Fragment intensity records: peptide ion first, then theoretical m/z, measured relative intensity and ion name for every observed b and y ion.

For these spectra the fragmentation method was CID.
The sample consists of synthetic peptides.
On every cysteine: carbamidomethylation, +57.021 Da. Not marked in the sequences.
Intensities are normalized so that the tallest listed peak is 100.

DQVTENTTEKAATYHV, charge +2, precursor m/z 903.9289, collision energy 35
[
mz[255.145]=3 = y2
mz[343.161]=8 = b3
mz[418.208]=8 = y3
mz[444.209]=5 = b4
mz[510.261]=5 = y9(2+)
mz[519.256]=15 = y4
mz[560.785]=5 = y10(2+)
mz[573.251]=21 = b5
mz[590.293]=13 = y5
mz[609.286]=8 = b11(2+)
mz[617.807]=13 = y11(2+)
mz[644.804]=8 = b12(2+)
mz[661.330]=23 = y6
mz[682.328]=18 = y12(2+)
mz[687.294]=28 = b6
mz[695.328]=8 = b13(2+)
mz[732.852]=21 = y13(2+)
mz[776.860]=5 = b14(2+)
mz[782.386]=23 = y14(2+)
mz[788.342]=82 = b7
mz[789.425]=51 = y7
mz[845.389]=100 = b15(2+)
mz[846.415]=54 = y15(2+)
mz[889.390]=5 = b8
mz[918.468]=5 = y8
mz[1018.432]=5 = b9
mz[1019.516]=13 = y9
mz[1120.563]=8 = y10
mz[1217.564]=8 = b11
mz[1234.606]=21 = y11
mz[1288.602]=21 = b12
mz[1363.649]=5 = y12
mz[1389.649]=5 = b13
mz[1464.697]=8 = y13
mz[1552.713]=10 = b14
mz[1563.765]=5 = y14
]

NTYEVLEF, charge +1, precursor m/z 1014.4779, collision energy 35
[
mz[379.161]=3 = b3
mz[408.213]=3 = y3
mz[507.281]=4 = y4
mz[508.204]=15 = b4
mz[607.272]=38 = b5
mz[636.324]=3 = y5
mz[720.356]=60 = b6
mz[799.387]=5 = y6
mz[849.399]=100 = b7
]

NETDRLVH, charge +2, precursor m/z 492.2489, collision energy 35
[
mz[156.077]=36 = y1
mz[244.093]=11 = b2
mz[255.145]=6 = y2
mz[345.140]=2 = b3
mz[368.229]=2 = y3
mz[370.706]=13 = y6(2+)
mz[435.227]=10 = y7(2+)
mz[460.167]=8 = b4
mz[524.330]=17 = y4
mz[616.269]=4 = b5
mz[639.357]=9 = y5
mz[729.353]=11 = b6
mz[740.405]=33 = y6
mz[828.421]=100 = b7
]

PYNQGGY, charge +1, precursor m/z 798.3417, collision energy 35
[
mz[239.103]=2 = y2
mz[261.123]=13 = b2
mz[375.166]=46 = b3
mz[424.183]=14 = y4
mz[503.225]=100 = b4
mz[538.226]=62 = y5
mz[560.246]=25 = b5
mz[617.268]=30 = b6
mz[701.289]=15 = y6
]

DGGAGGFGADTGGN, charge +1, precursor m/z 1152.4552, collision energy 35
[
mz[415.157]=7 = b6
mz[463.178]=4 = y5
mz[534.215]=5 = y6
mz[562.226]=19 = b7
mz[591.237]=51 = y7
mz[619.247]=8 = b8
mz[690.284]=39 = b9
mz[738.305]=48 = y8
mz[795.327]=36 = y9
mz[805.311]=65 = b10
mz[852.348]=100 = y10
mz[906.359]=80 = b11
mz[923.385]=20 = y11
mz[963.380]=58 = b12
mz[980.407]=32 = y12
mz[1020.402]=61 = b13
mz[1037.428]=9 = y13
]

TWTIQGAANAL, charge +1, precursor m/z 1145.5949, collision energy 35
[
mz[516.278]=4 = y6
mz[630.325]=7 = b5
mz[644.336]=16 = y7
mz[687.346]=3 = b6
mz[757.420]=5 = y8
mz[758.383]=9 = b7
mz[829.420]=14 = b8
mz[858.468]=10 = y9
mz[943.463]=22 = b9
mz[1014.500]=100 = b10
]